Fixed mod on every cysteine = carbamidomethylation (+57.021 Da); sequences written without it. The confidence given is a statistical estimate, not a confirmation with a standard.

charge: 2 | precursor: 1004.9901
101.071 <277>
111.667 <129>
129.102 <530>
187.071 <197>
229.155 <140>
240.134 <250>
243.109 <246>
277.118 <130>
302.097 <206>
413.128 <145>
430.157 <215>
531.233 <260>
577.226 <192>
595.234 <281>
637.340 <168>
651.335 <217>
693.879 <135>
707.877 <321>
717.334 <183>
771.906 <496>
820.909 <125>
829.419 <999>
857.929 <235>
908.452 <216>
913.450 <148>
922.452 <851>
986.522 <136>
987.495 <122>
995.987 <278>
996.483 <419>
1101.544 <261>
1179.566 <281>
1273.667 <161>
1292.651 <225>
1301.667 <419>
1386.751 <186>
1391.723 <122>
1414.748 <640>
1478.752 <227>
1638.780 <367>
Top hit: GGQKCSVIRDSLLQDGEF (0.99)
Mods: only the fixed ones; Elemental formula: C84H137N25O30S; Calculated mass: 2007.9684 Da; Precursor error: -1.4 ppm; Matched intensity: 84%; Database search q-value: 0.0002
Marked peaks:
ion	m/z
b15++	829.419
b17++	922.452
b13	1414.748
b14++	771.906
b12	1301.667
precursor-NH3++	996.483
y14	1638.780
b13++	707.877
y5	595.234
y10	1179.566
precursor-H2O++	995.987
imm Q	101.071
b10	1101.544
b5	531.233
b3	243.109
b16++	857.929
y13	1478.752
y11	1292.651
b12++	651.335
internal QDGE	430.157
internal DGE	302.097
internal GE	187.071
y5-H2O	577.226
a13	1386.751
b7	717.334
a12	1273.667
b17-H2O++	913.450
b9	986.522
y2-H2O	277.118
b15-NH3++	820.909
y12	1391.723

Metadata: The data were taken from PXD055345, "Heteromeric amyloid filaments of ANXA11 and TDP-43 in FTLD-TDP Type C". The sample material stems from Homo sapiens. The sample: material: prefrontal cortex, sarkosyl-insoluble filament extract; clinical group: FTLD-TDP type C; extract: sarkosyl-insoluble, chymotrypsin digest; fraction: 3. Proteolysis: chymotrypsin. The instrument in this experiment was Q Exactive Plus; ions were fragmented by HCD.